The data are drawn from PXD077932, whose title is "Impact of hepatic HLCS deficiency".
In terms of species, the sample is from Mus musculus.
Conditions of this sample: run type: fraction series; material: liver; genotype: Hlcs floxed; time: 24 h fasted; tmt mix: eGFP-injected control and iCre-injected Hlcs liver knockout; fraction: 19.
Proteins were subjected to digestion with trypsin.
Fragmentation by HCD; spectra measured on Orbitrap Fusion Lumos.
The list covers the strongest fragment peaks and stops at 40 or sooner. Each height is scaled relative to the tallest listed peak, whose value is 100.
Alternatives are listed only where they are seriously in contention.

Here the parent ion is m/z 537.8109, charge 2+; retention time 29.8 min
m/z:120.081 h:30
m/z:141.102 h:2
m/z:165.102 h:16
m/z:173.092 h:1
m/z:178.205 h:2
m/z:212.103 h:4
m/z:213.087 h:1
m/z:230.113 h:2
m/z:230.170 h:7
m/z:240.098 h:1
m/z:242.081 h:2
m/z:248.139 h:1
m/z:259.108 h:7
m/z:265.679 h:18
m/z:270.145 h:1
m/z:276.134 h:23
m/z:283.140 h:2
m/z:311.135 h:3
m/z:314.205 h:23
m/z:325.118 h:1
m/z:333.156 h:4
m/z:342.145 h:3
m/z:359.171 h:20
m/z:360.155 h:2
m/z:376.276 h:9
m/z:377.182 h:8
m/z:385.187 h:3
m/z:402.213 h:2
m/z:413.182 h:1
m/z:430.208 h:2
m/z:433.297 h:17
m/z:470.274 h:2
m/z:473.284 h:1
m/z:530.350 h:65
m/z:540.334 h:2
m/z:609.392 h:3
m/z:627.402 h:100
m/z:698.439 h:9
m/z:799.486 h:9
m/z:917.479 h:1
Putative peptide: FQTAPPGK[TMT6plex]
Confidence: 0.99
Calculated monoisotopic mass: 1073.6072 Da
Precursor error: +0.0 ppm
Explained intensity: 83%
Bond coverage: 6 of 7
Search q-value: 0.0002
Species: Mus musculus
Interpreted peaks:
  376.276 y1
  433.297 y2
  530.350 y3
  627.402 y4
  314.205 y4^2
  698.439 y5
  799.486 y6
  276.134 b2
  377.182 b3
  609.392 y4-H2O
  259.108 b2-NH3
  359.171 b3-H2O
  360.155 b3-NH3
  430.208 b4-H2O
  248.139 a2
  173.092 internal-TA
  212.103 internal-QT-H2O
  230.113 internal-QT
  270.145 internal-TAP
  120.081 imm. F
  230.170 tag ion